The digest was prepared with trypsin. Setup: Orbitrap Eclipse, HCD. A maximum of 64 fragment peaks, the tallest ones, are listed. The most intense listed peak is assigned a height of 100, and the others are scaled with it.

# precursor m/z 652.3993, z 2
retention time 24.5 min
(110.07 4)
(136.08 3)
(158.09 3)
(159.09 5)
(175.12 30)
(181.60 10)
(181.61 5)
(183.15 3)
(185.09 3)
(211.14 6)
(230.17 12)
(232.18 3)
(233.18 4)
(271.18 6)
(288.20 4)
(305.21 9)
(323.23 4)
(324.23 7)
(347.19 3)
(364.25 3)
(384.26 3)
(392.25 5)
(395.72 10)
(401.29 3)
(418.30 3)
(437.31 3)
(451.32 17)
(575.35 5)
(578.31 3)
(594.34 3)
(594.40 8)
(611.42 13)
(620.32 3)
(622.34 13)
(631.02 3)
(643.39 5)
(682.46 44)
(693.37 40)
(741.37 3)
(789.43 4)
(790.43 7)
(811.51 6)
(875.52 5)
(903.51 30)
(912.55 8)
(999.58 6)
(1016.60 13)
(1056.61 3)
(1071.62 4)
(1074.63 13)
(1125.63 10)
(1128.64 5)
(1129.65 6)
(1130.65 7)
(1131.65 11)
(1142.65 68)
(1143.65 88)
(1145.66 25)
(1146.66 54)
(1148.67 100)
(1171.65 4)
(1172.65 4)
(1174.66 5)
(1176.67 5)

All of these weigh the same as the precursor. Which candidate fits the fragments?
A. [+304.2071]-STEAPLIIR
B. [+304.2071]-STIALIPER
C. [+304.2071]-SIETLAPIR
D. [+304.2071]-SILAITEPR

A: [+304.2071]-STEAPLIIR. Match counts for b and y ions: 13 for A, 4 for B, 5 for C and 3 for D.

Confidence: 99%
Peak labels:
- 175.12: y1
- 288.20: y2
- 401.29: y3
- 611.42: y5
- 682.46: y6
- 811.51: y7
- 912.55: y8
- 392.25: b1
- 622.34: b3
- 693.37: b4
- 790.43: b5
- 903.51: b6
- 1016.60: b7
- 158.09: y1-17
- 271.18: y2-17
- 384.26: y3-17
- 594.40: y5-17
- 364.25: a1
- 594.34: a3
- 875.52: a6
- 643.39: precursor-18^2
- 324.23: int. PLI
- 437.31: int. PLII
- 305.21: intact tag